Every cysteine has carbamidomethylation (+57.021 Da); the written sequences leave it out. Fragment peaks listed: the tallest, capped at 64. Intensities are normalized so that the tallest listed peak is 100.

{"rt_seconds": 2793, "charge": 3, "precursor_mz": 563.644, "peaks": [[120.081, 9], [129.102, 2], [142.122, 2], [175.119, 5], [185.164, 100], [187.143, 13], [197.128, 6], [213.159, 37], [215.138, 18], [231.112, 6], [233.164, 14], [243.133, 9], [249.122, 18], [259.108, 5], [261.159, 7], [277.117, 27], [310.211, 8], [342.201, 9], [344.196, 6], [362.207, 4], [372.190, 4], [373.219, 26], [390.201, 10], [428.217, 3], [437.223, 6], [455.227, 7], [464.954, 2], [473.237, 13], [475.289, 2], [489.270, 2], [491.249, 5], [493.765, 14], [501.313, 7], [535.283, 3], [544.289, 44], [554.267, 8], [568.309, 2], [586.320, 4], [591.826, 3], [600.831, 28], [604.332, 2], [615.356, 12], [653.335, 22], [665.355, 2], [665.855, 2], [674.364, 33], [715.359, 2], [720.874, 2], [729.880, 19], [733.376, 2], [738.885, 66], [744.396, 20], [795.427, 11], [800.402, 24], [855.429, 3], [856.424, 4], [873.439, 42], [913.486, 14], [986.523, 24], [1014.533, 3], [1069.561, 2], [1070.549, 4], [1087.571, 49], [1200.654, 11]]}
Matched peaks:
ion	m/z
y1 +R	175.119
y3 +PT	373.219
y4 +K	501.313
y5 +N	615.356
y6 +E	744.396
y7 +E	873.439
y7++	437.223
y8 +L	986.523
y8++	493.765
y9 +T	1087.571
y9++	544.289
y10 +I	1200.654
y10++	600.831
y11++ +F	674.364
y12++ +E	738.885
y13++ +I	795.427
b2 +VI	213.159
b3 +E	342.201
b4 +F	489.270
y7-H2O	855.429
y7-H2O++	428.217
y9-H2O	1069.561
y9-NH3	1070.549
y9-H2O++	535.283
y10-H2O++	591.826
y11-H2O++	665.355
y11-NH3++	665.855
y12-H2O++	729.880
a2	185.164
int IT-CO	187.143
int IT-H2O	197.128
int IT	215.138
int FI-CO	233.164
int IE	243.133
int EF-CO	249.122
int EF-H2O	259.108
int FI	261.159
int EF	277.117
int FIT-H2O	344.196
int FIT	362.207
int ENK	372.190
int IEF	390.201
int FITL	475.289
int EFIT	491.249
immonium F	120.081
Top candidate: VIEFITLEENKPTR 99%
Mods: none
Theoretical neutral mass: 1687.9145 Da
Explained intensity: 85%
Observed mass: 1687.910 Da
Residues the ladder does not order: P12-T13

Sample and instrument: The material is from Homo sapiens. Cleaved with trypsin. Note that fragmentation was by HCD.